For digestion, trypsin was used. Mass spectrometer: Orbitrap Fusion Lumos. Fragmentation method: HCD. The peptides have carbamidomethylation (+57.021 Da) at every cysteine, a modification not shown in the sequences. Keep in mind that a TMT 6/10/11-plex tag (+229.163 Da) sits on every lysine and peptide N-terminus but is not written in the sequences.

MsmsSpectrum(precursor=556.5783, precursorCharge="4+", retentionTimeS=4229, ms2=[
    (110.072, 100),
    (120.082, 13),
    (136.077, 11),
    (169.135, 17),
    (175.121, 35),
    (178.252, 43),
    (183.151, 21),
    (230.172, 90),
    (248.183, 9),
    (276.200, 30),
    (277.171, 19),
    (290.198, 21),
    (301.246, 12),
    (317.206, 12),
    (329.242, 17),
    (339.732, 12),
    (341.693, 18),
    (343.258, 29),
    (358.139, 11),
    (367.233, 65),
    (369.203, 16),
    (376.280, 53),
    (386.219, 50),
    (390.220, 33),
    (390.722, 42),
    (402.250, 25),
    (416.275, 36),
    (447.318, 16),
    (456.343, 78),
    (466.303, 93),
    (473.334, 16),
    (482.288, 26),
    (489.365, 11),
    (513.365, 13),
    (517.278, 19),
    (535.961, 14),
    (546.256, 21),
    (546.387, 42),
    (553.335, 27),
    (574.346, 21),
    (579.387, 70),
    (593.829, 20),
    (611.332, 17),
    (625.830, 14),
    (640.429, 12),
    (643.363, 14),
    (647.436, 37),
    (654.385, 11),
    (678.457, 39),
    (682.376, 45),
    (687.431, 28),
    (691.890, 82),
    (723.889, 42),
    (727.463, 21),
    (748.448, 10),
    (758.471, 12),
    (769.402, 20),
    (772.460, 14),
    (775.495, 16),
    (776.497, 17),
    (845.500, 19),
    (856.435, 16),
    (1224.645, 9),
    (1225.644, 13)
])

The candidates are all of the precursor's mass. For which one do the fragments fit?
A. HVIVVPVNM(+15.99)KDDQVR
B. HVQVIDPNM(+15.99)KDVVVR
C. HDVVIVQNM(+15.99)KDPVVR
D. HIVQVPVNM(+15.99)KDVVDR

A
The number of matched b and y ions is 11 for A, 3 for B, 3 for C and 5 for D.

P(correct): 0.98
Peak identities:
ion	m/z
y1	175.121
y3	402.250
y4	517.278
y8^2+	625.830
y10^2+	723.889
b1	367.233
b2	466.303
b3	579.387
b3^2+	290.198
b4	678.457
b4^2+	339.732
y8-64^2+	593.829
y10-64^2+	691.890
b11-17^2+	845.500
Imm-H	110.072
intact tag	230.172